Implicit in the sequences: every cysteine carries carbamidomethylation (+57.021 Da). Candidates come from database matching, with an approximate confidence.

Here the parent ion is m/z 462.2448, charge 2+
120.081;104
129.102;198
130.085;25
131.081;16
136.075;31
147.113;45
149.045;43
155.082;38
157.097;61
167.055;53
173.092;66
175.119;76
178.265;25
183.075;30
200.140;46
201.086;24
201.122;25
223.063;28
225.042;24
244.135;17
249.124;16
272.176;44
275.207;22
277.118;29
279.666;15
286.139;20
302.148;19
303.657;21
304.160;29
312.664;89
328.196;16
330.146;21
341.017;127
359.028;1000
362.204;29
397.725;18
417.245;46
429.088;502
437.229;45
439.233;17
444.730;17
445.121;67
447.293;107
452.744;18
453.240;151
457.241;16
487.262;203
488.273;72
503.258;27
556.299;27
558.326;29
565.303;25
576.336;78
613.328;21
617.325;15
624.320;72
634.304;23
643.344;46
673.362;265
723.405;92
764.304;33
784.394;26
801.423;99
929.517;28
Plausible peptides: {"EAFETAKK": "fairly confident"}
Formula: C41H66N10O14
Calculated mass: 922.4760 Da
Explained intensity: 23%
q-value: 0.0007
Source protein: Sorbitol dehydrogenase (Sord, Q64442)
Position in protein: 333-340
Organism: Mus musculus
Termini: one end was not made by the enzyme
Order not fixed by the main ion series: T5-A6
Ions assigned: y1-H2O = 129.102, precursor-H2O 2+ = 453.240, y4 = 447.293, imm F = 120.081, y6 = 723.405, y5 = 576.336, a2 = 173.092, y1 = 147.113, b2-H2O = 183.075, y6 2+ = 362.204, y5-H2O = 558.326, y1-NH3 = 130.085, b2 = 201.086, y2 = 275.207, b3-H2O = 330.146, y7 2+ = 397.725, y5-H2O 2+ = 279.666

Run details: Sample from Mus musculus. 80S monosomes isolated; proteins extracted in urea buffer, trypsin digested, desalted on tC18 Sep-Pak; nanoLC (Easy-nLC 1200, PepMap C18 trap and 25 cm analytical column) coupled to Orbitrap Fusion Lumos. The proteins underwent trypsin digestion. Acquired on Orbitrap Fusion Lumos with HCD.